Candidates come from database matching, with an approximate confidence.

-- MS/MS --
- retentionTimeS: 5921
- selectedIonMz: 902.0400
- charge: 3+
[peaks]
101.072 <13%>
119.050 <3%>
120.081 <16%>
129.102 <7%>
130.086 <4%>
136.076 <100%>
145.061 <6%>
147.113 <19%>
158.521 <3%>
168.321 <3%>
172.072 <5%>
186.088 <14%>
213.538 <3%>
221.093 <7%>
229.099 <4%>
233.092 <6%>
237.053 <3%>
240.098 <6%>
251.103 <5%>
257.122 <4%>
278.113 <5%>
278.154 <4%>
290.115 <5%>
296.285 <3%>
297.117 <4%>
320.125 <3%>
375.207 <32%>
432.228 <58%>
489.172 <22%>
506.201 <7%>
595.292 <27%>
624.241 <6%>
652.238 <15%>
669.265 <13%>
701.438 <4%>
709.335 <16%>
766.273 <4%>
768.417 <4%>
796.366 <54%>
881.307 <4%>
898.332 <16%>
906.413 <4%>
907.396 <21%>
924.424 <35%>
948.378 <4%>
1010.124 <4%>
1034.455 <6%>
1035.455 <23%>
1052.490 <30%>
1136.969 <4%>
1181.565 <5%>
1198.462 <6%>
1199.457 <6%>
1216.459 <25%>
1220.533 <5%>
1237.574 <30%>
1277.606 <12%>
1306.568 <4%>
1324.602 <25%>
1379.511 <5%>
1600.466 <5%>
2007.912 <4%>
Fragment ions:
* 147.113 = y1
* 278.154 = y2
* 375.207 = y3
* 432.228 = y4
* 595.292 = y5
* 709.335 = y6
* 796.366 = y7
* 924.424 = y8
* 1052.490 = y9
* 1237.574 = y11
* 1324.602 = y12
* 221.093 = b2
* 278.113 = b3
* 506.201 = b6
* 669.265 = b7
* 898.332 = b9
* 129.102 = y1-H2O
* 130.086 = y1-NH3
* 906.413 = y8-H2O
* 907.396 = y8-NH3
* 1035.455 = y9-NH3
* 1220.533 = y11-NH3
* 489.172 = b6-NH3
* 652.238 = b7-NH3
* 766.273 = b8-NH3
* 881.307 = b9-NH3
* 145.061 = int. SG
* 172.072 = int. GN
* 186.088 = int. GQ
* 229.099 = int. PM
* 233.092 = int. YS-H2O
* 251.103 = int. YS
* 320.125 = int. DFG
* 101.072 = imm(Q)
* 120.081 = imm(F)
* 136.076 = imm(Y)
Best hit: YGGGGNYNDFGN(deam)YSGQQQSNYGPMK
Conf.: 50%
Alternatives: YGGGGNYNDFGNYSGQQQSNYGPMK isolated at M+1 - 45%
Protein match: Heterogeneous nuclear ribonucleoprotein A3 (HNRNPA3, P51991) | Position in protein: 323-347 | Organism: Homo sapiens

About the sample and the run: Organism: Homo sapiens. Recorded for this sample: strain: MCF7; material: cell line. How were the ions fragmented? By HCD.